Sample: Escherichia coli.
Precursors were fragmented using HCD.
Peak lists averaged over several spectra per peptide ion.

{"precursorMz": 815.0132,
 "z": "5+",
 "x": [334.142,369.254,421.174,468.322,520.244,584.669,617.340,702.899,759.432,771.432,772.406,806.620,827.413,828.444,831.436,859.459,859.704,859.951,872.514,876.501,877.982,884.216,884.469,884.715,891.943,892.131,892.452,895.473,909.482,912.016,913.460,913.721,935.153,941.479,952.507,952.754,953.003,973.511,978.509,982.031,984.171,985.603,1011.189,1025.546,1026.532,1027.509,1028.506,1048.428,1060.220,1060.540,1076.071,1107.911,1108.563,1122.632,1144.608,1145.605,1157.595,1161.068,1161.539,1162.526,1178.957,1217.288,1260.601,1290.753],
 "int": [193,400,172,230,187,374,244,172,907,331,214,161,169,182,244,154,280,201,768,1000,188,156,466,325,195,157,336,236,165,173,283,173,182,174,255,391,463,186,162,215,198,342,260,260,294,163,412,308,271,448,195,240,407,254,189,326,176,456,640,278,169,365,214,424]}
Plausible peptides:
- NGHIPGAVFFDIEALSDHTSPLPHMLPRPETFAVAMR | 0.90
Molecular formula: C184H280N50O51S2 | Calculated monoisotopic mass: 4070.0295 Da | Intensity explained: 19% | Bonds covered: 11 of 36 | Species: Escherichia coli | Residues whose order the peaks leave open: N1-I4, P5-F9, D11-I12, A14-D17, P21-P23, H24-M25, L26-R37
Assignments:
1060.54 → y28+++ isotope
1217.29 → y33+++
892.45 → b17++
1060.22 → y28+++
1011.19 → y27+++
1025.55 → y18++
895.47 → b25+++
982.03 → y17++
1076.07 → y19++
1144.61 → y20++
973.51 → y17-NH3++
828.44 → y14++
935.15 → y25+++
892.13 → y24+++